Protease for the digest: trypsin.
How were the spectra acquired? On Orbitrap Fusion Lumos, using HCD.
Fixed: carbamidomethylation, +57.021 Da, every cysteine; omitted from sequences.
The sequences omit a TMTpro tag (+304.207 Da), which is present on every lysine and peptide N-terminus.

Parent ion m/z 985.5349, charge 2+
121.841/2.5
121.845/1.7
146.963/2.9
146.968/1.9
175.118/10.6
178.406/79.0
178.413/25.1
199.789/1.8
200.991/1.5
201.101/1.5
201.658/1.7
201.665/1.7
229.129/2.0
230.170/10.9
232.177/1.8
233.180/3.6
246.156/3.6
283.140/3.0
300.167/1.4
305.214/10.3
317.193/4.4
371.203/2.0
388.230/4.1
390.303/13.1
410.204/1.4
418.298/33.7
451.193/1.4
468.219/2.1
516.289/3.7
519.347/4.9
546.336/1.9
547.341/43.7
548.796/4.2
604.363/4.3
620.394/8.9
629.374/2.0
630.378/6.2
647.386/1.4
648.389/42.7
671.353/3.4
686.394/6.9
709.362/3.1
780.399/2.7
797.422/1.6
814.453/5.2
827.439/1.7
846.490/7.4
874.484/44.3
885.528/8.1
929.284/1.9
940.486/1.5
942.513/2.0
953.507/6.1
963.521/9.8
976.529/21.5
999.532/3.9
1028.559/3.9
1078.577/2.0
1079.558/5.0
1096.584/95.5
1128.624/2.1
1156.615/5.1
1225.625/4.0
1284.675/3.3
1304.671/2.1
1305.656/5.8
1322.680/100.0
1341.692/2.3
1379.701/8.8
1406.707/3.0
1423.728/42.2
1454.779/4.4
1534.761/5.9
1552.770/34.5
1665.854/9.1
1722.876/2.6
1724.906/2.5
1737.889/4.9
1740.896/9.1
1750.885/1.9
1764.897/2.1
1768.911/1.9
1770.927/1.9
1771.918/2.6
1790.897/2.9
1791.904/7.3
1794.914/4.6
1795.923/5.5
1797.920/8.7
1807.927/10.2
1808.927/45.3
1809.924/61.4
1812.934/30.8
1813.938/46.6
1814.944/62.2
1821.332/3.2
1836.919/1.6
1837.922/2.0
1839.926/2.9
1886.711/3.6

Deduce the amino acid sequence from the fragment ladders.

A precursor at m/z 985.5349 with charge 2+ means a neutral mass of 1969.055 Da.

From a start of water plus a proton (19.018), the y ions read from the C-terminal end:
y1 175.118: +156.100 = R
y2 246.156: +71.038 = A
y3 317.193: +71.037 = A
y4 388.230: +71.037 = A
y5 516.289: +128.059 = Q
y6 629.374: +113.085 = L/I
y7 686.394: +57.020 = G
y8 814.453: +128.059 = Q
y9 942.513: +128.060 = Q
y10 999.532: +57.019 = G
y11 1096.584: +97.052 = P
y12 1225.625: +129.041 = E
y13 1322.680: +97.055 = P
y14 1423.728: +101.048 = T
y15 1552.770: +129.042 = E
From the last y ion to the whole peptide (MH+): 417.29 = L/I with the terminal +304.21

Series: b; read from: N-terminus; start: a proton (1.007):
b1 418.298: +417.291 = L/I with the terminal +304.21
b2 547.341: +129.043 = E
b3 648.389: +101.048 = T
b5 874.484: +226.095 = possibly E + P
b7 1028.559: +154.075 = possibly G + P
b8 1156.615: +128.056 = Q
b9 1284.675: +128.060 = Q
b10 1341.692: +57.017 = G
b11 1454.779: +113.087 = L/I
b 1724.906: +270.127 = possibly N + R
Remaining mass between the last b ion and MH+ - H2O: 227.15 = possibly A + R, or L/I + N, or Q + V

Peptide matched to the spectrum: LETPEPGQQGLQAAAR, computed mass 1969.055 Da. These steps cannot tell L from I.

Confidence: 0.99
Assignments: 175.12: y1; 246.16: y2; 317.19: y3; 388.23: y4; 516.29: y5; 629.37: y6; 686.39: y7; 814.45: y8; 942.51: y9; 999.53: y10; 1096.58: y11; 548.80: y11^2+; 1225.63: y12; 1322.68: y13; 1423.73: y14; 1552.77: y15; 418.30: b1; 547.34: b2; 648.39: b3; 874.48: b5; 1028.56: b7; 1156.62: b8; 1284.68: b9; 1341.69: b10; 1454.78: b11; 1724.91: b14; 229.13: y2-17; 300.17: y3-17; 371.20: y4-17; 797.42: y8-17; 1079.56: y11-17; 1304.67: y13-18; 1305.66: y13-17; 1406.71: y14-17; 1534.76: y15-18; 630.38: b3-18; 390.30: a1; 519.35: a2; 620.39: a3; 846.49: a5; 1128.62: a8; 976.53: parent-18^2+; 283.14: int PGQ; 468.22: int PGQQG; 305.21: whole tag